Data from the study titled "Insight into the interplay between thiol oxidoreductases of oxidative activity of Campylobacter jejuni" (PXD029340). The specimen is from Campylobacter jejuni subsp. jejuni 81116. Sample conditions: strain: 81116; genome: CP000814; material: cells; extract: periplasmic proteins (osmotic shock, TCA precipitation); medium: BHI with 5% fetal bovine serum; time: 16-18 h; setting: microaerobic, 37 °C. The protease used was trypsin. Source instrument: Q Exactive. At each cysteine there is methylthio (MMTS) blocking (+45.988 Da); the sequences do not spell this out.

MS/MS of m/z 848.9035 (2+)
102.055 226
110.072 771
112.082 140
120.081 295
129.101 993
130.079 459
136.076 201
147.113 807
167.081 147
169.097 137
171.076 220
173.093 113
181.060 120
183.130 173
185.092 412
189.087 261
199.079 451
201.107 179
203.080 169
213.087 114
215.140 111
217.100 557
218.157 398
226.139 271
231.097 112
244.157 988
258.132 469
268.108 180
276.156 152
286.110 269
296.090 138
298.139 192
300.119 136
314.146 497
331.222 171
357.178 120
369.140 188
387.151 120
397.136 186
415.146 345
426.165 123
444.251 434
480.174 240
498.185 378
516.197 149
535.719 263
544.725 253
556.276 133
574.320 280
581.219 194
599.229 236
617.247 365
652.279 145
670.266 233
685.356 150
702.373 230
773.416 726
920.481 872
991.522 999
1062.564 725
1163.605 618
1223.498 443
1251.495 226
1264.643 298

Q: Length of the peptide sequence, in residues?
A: 16 residues.

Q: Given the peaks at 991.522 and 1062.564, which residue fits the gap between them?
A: The step is 71.042; alanine (A) has residue mass 71.037 and matches it.

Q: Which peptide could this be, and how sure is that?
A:
1) ESDTTTAAFAQENIAK, probability 0.99

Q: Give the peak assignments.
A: 102.055 [a1], 120.081 [immonium F], 129.101 [y1-H2O], 147.113 [y1], 189.087 [a2], 357.178 [ENI internal], 415.146 [b4-H2O], 516.197 [b5-H2O], 574.320 [y5], 617.247 [b6-H2O], 685.356 [y6-NH3], 702.373 [y6], 773.416 [y7], 920.481 [y8], 991.522 [y9], 1062.564 [y10], 1163.605 [y11], 1264.643 [y12]

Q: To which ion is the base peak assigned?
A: The m/z 991.522 peak is y9, meaning the last 9 residues (AFAQENIAK), charge 1+.

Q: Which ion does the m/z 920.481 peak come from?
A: The signal at m/z 920.481 is annotated y8: the last 8 residues (FAQENIAK), charge 1+.

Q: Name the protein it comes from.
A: DNA protection during starvation protein (dps, Q0P891), residues 116 to 131.